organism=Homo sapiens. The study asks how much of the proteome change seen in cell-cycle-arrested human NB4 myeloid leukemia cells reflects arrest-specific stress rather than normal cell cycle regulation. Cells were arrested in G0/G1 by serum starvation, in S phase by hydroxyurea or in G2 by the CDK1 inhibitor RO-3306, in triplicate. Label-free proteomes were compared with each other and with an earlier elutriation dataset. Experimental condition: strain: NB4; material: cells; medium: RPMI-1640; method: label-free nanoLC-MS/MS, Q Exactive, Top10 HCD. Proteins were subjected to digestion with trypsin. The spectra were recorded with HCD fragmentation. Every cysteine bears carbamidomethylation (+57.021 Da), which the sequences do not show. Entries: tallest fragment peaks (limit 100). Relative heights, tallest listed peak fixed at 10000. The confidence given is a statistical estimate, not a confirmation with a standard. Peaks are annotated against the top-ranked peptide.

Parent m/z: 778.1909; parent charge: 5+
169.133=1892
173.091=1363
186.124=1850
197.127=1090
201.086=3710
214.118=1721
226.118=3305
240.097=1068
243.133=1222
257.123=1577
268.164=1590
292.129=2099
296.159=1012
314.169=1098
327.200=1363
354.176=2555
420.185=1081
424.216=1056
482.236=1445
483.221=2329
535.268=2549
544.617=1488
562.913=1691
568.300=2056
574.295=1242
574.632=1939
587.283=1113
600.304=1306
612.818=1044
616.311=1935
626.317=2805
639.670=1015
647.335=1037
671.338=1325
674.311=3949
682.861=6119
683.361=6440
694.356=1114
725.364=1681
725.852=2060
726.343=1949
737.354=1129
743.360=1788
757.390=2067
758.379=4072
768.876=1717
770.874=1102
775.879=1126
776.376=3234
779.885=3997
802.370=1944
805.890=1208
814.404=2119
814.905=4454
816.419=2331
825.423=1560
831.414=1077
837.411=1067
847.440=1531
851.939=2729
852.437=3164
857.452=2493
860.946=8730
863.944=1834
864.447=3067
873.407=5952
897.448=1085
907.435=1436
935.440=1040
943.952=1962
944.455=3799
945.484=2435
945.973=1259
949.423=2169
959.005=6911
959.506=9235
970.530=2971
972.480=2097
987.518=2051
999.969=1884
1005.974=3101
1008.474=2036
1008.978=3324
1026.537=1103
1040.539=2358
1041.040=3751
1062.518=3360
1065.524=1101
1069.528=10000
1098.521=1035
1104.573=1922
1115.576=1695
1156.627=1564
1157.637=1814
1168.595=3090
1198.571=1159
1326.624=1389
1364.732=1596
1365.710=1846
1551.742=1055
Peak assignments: internal APV = 268.164; internal QQP = 354.176; internal YQQ = 420.185; y4 = 424.216; internal QQQP = 482.236; internal PQQQ[Deamidated] = 483.221; y10^2 = 535.268; b15^3 = 574.295; b15^3 13C = 574.632; y5 = 587.283; internal PVYQQ = 616.311; b10^2 = 626.317; b17^3 = 639.670; y6 = 674.311; b11^2 = 682.861; internal PHHIPT = 683.361; y14^2 = 776.376; y7 = 802.370; b14-H2O^2 = 816.419; b14^2 = 825.423; b15-H2O^2 = 851.939; b15-NH3^2 = 852.437; b15^2 = 860.946; y8 = 873.407; b17^2 = 959.005; b8-H2O = 959.506; y9 = 972.480; b18^2 = 1040.539; b18^2 13C = 1041.040; y10 = 1069.528; b19^2 = 1104.573; b20^2 = 1168.595; y11 = 1198.571; y12 = 1326.624; b11 = 1364.732; y14 = 1551.742
Peptide candidates:
  RPLEQQQPHHIPTSAPVYQQPQQQ[Deamidated]PVAQSYGGYK | probable, 90%
  RPLEQQQPHHIPTSAPVYQQPQQ[Deamidated]QPVAQSYGGYK | unlikely, 10%
The doubt is over which residue is modified.
Modifications: deamidation on Q24
Molecular formula: C173H260N50O53
Error: -0.1 ppm
Matched intensity: 48%
Backbone bonds with an ion: 17 of 33
Protein: LIM and SH3 domain protein 1 (LASP1, Q14847)
Order not fixed by the main ion series: R1-H10, P12-S14, P16-V17, P21-Q22, G31-K34